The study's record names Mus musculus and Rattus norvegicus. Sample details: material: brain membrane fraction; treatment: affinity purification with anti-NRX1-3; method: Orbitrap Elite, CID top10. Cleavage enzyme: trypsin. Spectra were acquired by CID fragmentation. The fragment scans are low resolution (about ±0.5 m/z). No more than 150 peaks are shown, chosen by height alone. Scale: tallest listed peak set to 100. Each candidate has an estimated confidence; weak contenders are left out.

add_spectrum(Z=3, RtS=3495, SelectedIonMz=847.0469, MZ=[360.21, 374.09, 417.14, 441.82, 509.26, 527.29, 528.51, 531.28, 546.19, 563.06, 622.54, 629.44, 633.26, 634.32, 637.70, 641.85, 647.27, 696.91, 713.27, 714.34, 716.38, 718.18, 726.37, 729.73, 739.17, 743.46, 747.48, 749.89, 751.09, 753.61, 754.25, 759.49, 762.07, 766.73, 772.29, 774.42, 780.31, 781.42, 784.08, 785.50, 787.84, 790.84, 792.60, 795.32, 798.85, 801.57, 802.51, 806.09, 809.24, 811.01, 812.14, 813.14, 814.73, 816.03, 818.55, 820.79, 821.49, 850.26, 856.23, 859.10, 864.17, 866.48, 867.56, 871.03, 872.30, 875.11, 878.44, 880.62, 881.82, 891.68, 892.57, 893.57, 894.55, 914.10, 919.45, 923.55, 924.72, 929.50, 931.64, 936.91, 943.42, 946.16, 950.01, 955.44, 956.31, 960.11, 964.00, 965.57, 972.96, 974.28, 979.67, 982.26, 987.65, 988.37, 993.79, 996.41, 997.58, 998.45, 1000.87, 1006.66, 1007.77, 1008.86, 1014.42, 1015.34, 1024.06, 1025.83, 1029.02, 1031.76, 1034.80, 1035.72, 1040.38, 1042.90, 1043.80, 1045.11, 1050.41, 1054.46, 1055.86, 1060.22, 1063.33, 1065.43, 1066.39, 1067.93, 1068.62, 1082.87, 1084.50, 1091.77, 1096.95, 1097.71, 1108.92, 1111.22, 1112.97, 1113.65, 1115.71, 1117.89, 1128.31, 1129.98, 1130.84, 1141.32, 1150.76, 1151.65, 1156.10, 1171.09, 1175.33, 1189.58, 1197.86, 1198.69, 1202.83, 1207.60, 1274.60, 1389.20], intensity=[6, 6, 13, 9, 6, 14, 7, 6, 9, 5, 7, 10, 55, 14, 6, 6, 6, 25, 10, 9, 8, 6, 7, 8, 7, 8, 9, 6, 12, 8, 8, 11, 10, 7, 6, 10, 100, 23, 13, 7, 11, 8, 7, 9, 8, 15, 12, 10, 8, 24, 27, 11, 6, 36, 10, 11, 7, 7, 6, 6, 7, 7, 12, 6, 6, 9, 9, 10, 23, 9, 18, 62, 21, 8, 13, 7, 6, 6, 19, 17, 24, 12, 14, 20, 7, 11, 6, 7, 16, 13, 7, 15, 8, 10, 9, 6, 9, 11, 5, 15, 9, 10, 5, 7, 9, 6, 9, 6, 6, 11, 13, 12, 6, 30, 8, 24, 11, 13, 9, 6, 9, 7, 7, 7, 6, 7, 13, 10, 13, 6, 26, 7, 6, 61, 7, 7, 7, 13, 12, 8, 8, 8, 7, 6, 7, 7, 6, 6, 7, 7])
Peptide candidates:
1. FC(cam)SEEEHPME(me)VGSLLFSEGGAGR, 75%
2. FC(cam)SEE(me)EHPMEVGSLLFSEGGAGR, 5%
Measured neutral mass: 2538.119 Da
Ion assignments for the leading candidate: y4 at 360.21, y5 at 417.14, y6 at 546.19, y7 at 633.26, y7 M+1 at 634.32, y14²⁺ at 696.91, y8 at 780.31, y8 M+1 at 781.42, y16²⁺ at 811.01, b15²⁺ at 880.62, y9 at 893.57, y9 M+1 at 894.55, b7 at 919.45, b17²⁺ at 997.58, b8-H2O at 998.45, y10 at 1006.66, y10 M+1 at 1007.77, y19²⁺ at 1008.86, y12 at 1150.76, y12 M+1 at 1151.65